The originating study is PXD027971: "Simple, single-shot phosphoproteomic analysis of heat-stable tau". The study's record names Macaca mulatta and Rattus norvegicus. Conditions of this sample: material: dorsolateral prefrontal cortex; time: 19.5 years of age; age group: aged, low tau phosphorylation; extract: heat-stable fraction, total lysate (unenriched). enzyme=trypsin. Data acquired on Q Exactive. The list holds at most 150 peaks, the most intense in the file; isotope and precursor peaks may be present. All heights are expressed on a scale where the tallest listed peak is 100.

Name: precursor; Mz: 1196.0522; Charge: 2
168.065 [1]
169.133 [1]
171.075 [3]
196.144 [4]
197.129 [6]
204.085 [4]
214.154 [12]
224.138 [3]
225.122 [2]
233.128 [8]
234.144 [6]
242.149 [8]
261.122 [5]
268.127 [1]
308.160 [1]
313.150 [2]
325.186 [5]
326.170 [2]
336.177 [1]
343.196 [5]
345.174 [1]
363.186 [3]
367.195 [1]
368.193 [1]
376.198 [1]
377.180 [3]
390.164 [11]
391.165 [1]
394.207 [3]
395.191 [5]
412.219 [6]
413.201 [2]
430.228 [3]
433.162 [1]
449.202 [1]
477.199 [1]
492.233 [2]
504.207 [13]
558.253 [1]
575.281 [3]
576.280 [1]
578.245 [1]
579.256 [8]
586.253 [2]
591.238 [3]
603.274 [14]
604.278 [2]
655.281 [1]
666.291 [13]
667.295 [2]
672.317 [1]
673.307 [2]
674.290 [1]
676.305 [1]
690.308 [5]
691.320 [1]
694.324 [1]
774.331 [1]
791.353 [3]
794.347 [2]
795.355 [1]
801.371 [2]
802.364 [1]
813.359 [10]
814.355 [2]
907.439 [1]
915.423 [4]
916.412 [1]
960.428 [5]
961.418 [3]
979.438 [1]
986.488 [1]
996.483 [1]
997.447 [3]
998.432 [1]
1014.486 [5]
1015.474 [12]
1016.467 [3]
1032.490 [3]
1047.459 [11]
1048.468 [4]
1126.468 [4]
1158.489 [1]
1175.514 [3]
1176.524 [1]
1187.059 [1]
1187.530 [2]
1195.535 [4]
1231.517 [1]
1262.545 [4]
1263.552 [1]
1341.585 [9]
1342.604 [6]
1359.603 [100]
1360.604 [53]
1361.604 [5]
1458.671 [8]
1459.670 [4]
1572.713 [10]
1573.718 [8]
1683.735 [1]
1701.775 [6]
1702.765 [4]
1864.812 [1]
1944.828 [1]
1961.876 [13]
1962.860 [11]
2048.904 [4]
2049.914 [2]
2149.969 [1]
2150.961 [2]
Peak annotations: 234.144 = y2; 363.186 = y3; 492.233 = y4; 579.256 = y5; 666.291 = y6; 813.359 = y7; 960.428 = y8; 1047.459 = y9; 1175.514 = y10; 1262.545 = y11; 1359.603 = y12; 1458.671 = y13; 1572.713 = y14; 1864.812 = y16; 1961.876 = y17; 2048.904 = y18; 2149.969 = y19; 242.149 = b2; 343.196 = b3; 430.228 = b4; 1032.490 = b9; 345.174 = y3-H2O; 1158.489 = y10-NH3; 1341.585 = y12-H2O; 1683.735 = y15-H2O; 1944.828 = y17-NH3; 224.138 = b2-H2O; 225.122 = b2-NH3; 325.186 = b3-H2O; 326.170 = b3-NH3; 412.219 = b4-H2O; 413.201 = b4-NH3; 801.371 = b7-H2O; 802.364 = b7-NH3; 915.423 = b8-H2O; 916.412 = b8-NH3; 1014.486 = b9-H2O; 1015.474 = b9-NH3; 214.154 = a2; 1187.530 = p-NH3++; 169.133 = VP-CO internal; 197.129 = VP internal; 233.128 = PY-CO internal; 261.122 = PY internal; 313.150 = PSQ internal; 390.164 = PYE internal; 449.202 = TSPY internal; 477.199 = SPYE internal; 504.207 = PYEN internal; 603.274 = PYENV internal; 391.165 = PYE internal isotope; 604.278 = PYENV internal isotope; 667.295 = y6 isotope; 814.355 = y7 isotope; 1048.468 = y9 isotope; 1176.524 = y10 isotope; 1263.552 = y11 isotope; 1360.604 = y12 isotope; 1361.604 = y12 2nd isotope; 1459.670 = y13 isotope; 1573.718 = y14 isotope; 2049.914 = y18 isotope; 2150.961 = y19 isotope
ID: QITSPYENVPSQSFFSSEESK
Probability: 99%
Mods: none; Elemental formula: C105H155N25O39; Monoisotopic mass: 2390.0914 Da; Precursor mass error: -0.6 ppm; Matched intensity: 80%; Backbone bonds with an ion: 17 of 20; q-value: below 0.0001; Residues the ladder does not order: Q1-I2, Y6-E7, S20-K21